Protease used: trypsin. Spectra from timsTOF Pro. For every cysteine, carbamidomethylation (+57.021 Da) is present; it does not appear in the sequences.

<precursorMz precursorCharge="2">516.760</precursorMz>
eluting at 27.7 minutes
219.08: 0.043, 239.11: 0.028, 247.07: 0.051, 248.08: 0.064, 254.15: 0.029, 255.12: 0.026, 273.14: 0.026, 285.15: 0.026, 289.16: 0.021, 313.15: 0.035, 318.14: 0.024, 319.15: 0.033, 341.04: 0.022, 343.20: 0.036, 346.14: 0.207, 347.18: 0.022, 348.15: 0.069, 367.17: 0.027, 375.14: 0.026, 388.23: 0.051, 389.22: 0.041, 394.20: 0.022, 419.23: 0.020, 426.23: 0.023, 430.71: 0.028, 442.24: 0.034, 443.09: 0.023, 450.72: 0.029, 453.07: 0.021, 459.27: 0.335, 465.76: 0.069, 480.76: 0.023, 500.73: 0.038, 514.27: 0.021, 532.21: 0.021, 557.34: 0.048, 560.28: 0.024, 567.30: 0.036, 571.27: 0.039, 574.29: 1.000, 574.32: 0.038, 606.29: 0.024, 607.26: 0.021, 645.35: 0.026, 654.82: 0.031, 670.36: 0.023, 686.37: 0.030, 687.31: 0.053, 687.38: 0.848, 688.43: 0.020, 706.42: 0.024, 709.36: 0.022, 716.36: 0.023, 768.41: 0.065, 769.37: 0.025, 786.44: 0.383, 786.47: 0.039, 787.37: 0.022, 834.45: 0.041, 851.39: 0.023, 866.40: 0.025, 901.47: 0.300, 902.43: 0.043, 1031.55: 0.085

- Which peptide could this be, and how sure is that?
  MDVIDAVNR
Match confidence: 99%

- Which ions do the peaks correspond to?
  219.08 is a2; 285.15 is int. AVN; 289.16 is y2; 318.14 is a3; 346.14 is b3; 388.23 is y3; 442.24 is y4-17; 459.27 is y4; 574.29 is y5; 670.36 is y6-17; 687.38 is y6; 786.44 is y7; 901.47 is y8

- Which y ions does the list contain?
  y2, y3, y4, y5, y6, y7 and y8.